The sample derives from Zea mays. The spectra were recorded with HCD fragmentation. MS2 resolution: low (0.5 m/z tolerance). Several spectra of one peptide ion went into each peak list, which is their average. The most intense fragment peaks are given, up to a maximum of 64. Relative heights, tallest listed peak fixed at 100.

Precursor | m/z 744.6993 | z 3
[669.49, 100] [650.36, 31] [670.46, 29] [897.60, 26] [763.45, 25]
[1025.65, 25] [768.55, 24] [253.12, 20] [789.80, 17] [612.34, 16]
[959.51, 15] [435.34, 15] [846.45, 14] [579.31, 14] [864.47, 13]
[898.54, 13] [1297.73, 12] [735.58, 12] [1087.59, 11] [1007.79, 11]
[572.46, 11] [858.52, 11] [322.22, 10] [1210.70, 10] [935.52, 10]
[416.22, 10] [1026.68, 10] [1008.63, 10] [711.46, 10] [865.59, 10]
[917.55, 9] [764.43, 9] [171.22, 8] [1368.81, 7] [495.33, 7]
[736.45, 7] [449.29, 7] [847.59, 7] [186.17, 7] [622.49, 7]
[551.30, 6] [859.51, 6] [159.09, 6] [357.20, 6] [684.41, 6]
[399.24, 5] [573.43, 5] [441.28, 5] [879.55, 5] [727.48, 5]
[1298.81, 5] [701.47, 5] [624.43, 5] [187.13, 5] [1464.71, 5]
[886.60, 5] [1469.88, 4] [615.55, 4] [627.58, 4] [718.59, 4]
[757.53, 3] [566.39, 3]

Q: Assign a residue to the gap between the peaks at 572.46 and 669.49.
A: The distance between the peaks is 97.03, which fits the residue mass of proline (P), 97.05.

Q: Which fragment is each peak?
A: y2 (322.22); y3 (435.34); y4 (572.46); y5 (669.49); y6 (768.55); y7 (897.60); y7(2+) (449.29); y8 (1025.65); y10 (1210.70); y11 (1297.73); y12 (1368.81); y13 (1469.88); y13(2+) (735.58); b2 (253.12); b3 (416.22); b4 (579.31); b5 (650.36); b6 (763.45); b7 (864.47); b8 (935.52); b13 (1464.71); y7-18 (879.55); b7-18 (846.45); b8-18 (917.55); a4 (551.30); y4 13C (573.43); y5 13C (670.46); b6 13C (764.43); b7-18 13C (847.59); y7 13C (898.54); y8 13C (1026.68); y11 13C (1298.81)

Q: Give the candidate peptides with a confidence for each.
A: HDYYALTASGQQEVPHLFR
Probability correct: 0.99
Competing matches: n/a

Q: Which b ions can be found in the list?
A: b2, b3, b4, b5, b6, b7, b8 and b13.

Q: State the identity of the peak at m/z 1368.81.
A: What appears at m/z 1368.81 is y12, namely the last 12 residues (ASGQQEVPHLFR), charge 1+.

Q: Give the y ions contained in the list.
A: y2, y3, y4, y5, y6, y7, y8, y10, y11, y12 and y13.

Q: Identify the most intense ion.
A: Peak m/z 669.49 -> y5: the last 5 residues (PHLFR), charge 1+.